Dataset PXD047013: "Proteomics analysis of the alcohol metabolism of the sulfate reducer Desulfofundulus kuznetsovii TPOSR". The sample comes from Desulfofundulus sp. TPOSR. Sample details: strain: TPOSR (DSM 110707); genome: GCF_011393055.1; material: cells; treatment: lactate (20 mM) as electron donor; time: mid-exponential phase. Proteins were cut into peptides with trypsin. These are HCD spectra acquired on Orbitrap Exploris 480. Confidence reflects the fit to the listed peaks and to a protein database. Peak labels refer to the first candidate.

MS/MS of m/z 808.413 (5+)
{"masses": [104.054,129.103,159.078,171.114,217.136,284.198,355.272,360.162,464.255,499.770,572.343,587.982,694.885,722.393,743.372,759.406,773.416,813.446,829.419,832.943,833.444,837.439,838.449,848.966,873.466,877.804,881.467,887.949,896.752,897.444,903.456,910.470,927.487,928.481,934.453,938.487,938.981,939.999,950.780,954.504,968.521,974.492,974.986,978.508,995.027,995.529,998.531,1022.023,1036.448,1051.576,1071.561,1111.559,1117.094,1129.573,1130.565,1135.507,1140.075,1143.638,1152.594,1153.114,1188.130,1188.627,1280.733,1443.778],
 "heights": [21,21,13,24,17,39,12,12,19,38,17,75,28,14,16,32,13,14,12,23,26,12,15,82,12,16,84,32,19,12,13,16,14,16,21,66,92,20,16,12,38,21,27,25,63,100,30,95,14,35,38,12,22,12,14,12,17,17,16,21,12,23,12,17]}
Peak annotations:
mz,ion
572.343,y11²⁺
694.885,y13²⁺ +NM
759.406,y14²⁺ +E
832.943,y15²⁺ +F
881.467,y16²⁺ +P
587.982,y16³⁺
938.981,y17²⁺ +D
873.466,y23³⁺
968.521,y26³⁺ +TIA
1036.448,b10
1135.507,b11 +V
974.492,b18²⁺
129.103,y1-H2O
1022.023,b19-H2O²⁺
104.054,imm(M)
833.444,y15²⁺ 13C
974.986,b18²⁺ 13C
Proposed peptide: FGSPM(ox)ITNDGVTIAREIELTDPFENMGAQLVKEVATK
Confidence: 90%
Modifications: oxidation on M5
Elemental formula: C176H285N45O59S2
Explained intensity: 36%
Cleavages seen: 10 of 36
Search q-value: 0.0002
From protein: Chaperonin GroEL (groEL, A0A1M6E6S5)
Protein positions: 44-80